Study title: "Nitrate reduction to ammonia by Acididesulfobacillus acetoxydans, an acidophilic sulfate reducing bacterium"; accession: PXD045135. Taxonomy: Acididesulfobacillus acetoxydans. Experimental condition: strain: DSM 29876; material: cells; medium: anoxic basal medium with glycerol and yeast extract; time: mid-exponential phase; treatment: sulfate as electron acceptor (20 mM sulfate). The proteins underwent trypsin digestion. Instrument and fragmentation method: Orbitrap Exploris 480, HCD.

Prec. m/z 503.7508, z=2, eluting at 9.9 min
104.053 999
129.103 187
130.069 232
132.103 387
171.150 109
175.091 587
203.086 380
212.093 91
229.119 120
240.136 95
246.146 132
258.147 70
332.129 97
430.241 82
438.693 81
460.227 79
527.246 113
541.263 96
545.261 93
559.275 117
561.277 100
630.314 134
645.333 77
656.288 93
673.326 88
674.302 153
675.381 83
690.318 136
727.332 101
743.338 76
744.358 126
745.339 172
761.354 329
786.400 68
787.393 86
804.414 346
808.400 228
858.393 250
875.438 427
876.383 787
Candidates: {"MAEKTEANL": "99%"}
Modifications: none
Elemental formula: C41H71N11O16S
Calculated mass: 1005.4801 Da
Error: +6.9 ppm
Matched intensity: 51%
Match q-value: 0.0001
Precursor neutral mass: 1005.487 Da
Order taken from the database: M1-A2
Annotation: 104.053 -> imm(M) | 132.103 -> y(1) | 175.091 -> a(2) | 203.086 -> b(2) | 229.119 -> y(2)-NH3 | 240.136 -> EK-H2O internal | 246.146 -> y(2) | 258.147 -> EK internal | 332.129 -> b(3) | 460.227 -> b(4) | 561.277 -> b(5) | 690.318 -> b(6) | 743.338 -> b(7)-H2O | 761.354 -> b(7) | 786.400 -> y(7)-H2O | 787.393 -> y(7)-NH3 | 804.414 -> y(7)